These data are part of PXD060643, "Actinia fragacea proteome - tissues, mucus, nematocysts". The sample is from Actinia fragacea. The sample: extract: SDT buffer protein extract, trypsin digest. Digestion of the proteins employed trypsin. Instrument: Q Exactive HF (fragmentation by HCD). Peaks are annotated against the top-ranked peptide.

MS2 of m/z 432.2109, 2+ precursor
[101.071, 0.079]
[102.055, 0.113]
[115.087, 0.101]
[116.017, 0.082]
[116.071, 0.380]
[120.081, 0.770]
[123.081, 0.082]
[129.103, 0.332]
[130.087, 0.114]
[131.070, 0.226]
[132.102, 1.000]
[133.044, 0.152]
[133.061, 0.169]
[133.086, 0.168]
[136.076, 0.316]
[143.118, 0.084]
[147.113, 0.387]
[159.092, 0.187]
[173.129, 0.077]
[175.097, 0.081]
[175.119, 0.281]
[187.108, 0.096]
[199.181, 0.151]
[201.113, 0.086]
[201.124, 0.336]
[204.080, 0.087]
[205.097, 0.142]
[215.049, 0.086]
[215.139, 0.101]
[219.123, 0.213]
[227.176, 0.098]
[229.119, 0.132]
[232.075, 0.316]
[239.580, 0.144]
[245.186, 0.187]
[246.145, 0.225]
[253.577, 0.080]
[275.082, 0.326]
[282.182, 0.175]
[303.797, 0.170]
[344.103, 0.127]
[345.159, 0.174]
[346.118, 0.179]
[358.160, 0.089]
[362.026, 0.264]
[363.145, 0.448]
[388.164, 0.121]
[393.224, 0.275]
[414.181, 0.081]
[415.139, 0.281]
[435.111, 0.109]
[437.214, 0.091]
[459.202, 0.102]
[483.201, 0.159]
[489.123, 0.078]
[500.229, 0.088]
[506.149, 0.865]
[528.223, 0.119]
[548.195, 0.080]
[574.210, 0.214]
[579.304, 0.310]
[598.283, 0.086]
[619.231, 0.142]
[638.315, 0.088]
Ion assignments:
132.10	y(1) +L
245.19	y(2) +L
232.08	b(2) +AC(+57.02)
346.12	b(3) +N
506.15	b(4) +C(+57.02)
619.23	b(5) +L
227.18	y(2)-H2O
489.12	b(4)-NH3
204.08	a(2)
388.16	int NC(+57.02)L
435.11	int C(+57.02)NC(+57.02)
548.20	int C(+57.02)NC(+57.02)L
133.04	Imm-C(cam)
Proposed peptides:
* AC(+57.02)NC(+57.02)LLL (fairly confident)
Modifications: carbamidomethylation on C2 and carbamidomethylation on C4
Chemical formula: C35H62N10O11S2
Share of listed intensity explained: 26%
Bonds covered: 5 of 6
Precursor neutral mass: 862.407 Da
Order not fixed by the main ion series: A1-C2